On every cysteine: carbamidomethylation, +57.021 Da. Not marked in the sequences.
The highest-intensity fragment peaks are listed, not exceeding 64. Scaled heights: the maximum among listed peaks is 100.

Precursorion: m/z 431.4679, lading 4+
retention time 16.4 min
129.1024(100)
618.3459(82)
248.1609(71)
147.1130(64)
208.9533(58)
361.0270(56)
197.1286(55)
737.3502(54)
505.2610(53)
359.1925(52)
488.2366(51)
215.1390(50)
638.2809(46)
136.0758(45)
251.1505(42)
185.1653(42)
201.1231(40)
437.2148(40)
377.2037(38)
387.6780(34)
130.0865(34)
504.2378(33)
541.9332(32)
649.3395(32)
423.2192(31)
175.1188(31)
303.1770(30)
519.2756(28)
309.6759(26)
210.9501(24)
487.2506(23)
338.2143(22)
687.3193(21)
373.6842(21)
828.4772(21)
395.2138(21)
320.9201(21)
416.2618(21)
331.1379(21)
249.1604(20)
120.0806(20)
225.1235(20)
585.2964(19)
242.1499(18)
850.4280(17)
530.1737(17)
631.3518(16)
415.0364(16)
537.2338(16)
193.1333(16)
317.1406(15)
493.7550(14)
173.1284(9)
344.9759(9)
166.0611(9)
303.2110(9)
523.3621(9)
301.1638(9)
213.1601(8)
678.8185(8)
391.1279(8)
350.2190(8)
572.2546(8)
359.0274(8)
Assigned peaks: 129.1024 [y1-H2O], 130.0865 [y1-NH3], 147.1130 [y1], 185.1653 [a2], 213.1601 [b2], 248.1609 [y2], 350.2190 [b3], 359.1925 [y3-H2O], 377.2037 [y3], 391.1279 [int(TCE)], 437.2148 [b8 2+], 493.7550 [b9 2+], 504.2378 [y13 3+], 537.2338 [y4], 541.9332 [y14 3+], 638.2809 [y5], 687.3193 [y12 2+], 737.3502 [y6], 850.4280 [y7]
Hits:
- VLHEAEGHIVTCETK (prob. 99%)
Elemental formula: C73H119N21O25S
Calculated mass: 1721.8407 Da
Precursor error: +1.1 ppm
Bonds covered: 10 of 14
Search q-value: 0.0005

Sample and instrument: The protease here was trypsin. Instrument: Q Exactive Plus.